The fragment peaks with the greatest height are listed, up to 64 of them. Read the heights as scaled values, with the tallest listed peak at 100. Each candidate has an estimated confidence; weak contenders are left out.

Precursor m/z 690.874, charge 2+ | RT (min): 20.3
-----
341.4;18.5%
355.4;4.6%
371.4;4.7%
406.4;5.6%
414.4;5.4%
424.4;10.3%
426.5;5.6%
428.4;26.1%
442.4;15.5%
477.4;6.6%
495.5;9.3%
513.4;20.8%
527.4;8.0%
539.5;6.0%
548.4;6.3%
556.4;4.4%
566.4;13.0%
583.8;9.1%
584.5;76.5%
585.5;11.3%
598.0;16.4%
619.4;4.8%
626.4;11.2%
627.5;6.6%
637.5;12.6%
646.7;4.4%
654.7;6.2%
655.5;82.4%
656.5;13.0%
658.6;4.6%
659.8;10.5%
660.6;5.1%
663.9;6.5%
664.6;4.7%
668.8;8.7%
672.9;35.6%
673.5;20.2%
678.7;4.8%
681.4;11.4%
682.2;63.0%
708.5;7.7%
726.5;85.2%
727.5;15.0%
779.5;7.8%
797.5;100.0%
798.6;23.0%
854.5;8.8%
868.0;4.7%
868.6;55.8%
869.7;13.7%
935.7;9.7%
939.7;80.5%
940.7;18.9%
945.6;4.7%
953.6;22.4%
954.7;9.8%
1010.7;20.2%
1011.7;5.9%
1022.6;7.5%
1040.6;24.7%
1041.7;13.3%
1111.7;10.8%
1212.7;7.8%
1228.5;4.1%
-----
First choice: APTTAAAAAAGVSSTK[Label:13C(6)]
Certainty: high, 99%
Mods: a heavy SILAC label on K16
Chemical formula: C51[13C]6H99N17O22
Intensity explained: 77%
Bonds covered: 10 of 15
Protein match: Melanoma-associated antigen B2 (MAGEB2, O15479)
Protein positions: 65-80
Organism: Homo sapiens
Order not fixed by the main ion series: A1-P2, A9-G11, S14-K16
Fragment assignments:
y3	341.4
b4	371.4
a5	414.4
b5-H2O	424.4
y4	428.4
b5	442.4
b6-H2O	495.5
b6	513.4
y5	527.4
b7-H2O or y6-H2O	566.4
y6 or b7	584.5
b8-H2O or y7-H2O	637.5
y7 or b8	655.5
precursor-H2O^2	682.2
y8	726.5
y8 isotope	727.5
y9	797.5
y9 isotope	798.6
b11	854.5
y10	868.6
y10 isotope	869.7
b12-H2O	935.7
y11	939.7
y11 isotope	940.7
b12	953.6
b12 isotope	954.7
y12	1010.7
y12 isotope	1011.7
b13-H2O	1022.6
b13	1040.6
b13 isotope	1041.7
y13	1111.7
y14	1212.7

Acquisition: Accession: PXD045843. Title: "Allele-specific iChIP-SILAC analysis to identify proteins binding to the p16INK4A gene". The material is from Homo sapiens. Recorded for this sample: strain: HCT116; material: cells; treatment: anti-FLAG immunoprecipitation (iChIP of p16INK4A locus). Protease for the digest: trypsin. Mass spectrometer LTQ Orbitrap Velos, fragmentation CID. Fragment tolerance: 0.5 m/z.